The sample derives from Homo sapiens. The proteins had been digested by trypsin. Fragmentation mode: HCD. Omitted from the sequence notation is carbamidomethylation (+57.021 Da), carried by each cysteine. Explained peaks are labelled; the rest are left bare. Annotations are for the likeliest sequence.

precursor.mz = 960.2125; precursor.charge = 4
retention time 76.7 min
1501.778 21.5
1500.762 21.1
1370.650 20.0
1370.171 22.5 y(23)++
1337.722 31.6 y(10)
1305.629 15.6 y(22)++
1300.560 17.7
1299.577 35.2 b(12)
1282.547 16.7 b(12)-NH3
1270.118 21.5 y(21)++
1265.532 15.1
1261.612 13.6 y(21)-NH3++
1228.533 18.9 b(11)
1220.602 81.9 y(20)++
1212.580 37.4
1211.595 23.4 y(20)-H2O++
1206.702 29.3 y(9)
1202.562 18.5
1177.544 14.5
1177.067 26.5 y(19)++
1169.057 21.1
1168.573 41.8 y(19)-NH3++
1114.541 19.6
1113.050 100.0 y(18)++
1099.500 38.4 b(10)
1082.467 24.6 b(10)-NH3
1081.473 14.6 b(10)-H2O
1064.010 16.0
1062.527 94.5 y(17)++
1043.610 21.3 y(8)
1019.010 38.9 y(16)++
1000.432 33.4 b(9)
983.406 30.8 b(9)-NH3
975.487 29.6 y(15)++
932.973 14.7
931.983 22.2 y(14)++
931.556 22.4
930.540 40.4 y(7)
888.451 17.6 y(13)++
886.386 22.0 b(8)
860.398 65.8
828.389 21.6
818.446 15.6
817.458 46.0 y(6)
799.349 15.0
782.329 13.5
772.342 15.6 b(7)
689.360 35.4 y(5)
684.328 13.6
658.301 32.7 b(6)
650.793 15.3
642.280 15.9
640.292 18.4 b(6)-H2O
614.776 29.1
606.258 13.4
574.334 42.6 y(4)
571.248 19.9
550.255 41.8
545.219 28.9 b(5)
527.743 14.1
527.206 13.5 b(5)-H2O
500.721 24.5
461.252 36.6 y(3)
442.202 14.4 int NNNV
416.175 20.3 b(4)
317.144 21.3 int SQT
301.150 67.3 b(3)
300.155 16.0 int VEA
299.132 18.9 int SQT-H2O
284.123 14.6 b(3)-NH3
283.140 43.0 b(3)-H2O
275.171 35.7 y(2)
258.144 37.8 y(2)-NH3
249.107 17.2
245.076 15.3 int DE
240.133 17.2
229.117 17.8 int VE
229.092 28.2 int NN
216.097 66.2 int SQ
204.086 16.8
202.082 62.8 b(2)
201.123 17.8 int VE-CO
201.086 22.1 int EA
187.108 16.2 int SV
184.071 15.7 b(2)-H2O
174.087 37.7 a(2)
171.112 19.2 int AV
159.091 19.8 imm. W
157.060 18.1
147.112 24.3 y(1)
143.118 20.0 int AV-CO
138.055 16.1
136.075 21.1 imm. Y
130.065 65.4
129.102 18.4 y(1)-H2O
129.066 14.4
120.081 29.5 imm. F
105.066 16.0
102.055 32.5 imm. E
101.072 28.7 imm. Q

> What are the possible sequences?
NSVDELNNNVEAVSQTSSSSFQYMYLLKDLWQK, 99%

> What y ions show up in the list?
y1, y2, y3, y4, y5, y6, y7, y8, y9, y10, y13, y14, y15, y16, y17, y18, y19, y20, y21, y22 and y23.

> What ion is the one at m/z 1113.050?
You are looking at y(18)++ at m/z 1113.050, which corresponds to the last 18 residues (TSSSSFQYMYLLKDLWQK), charge 2+.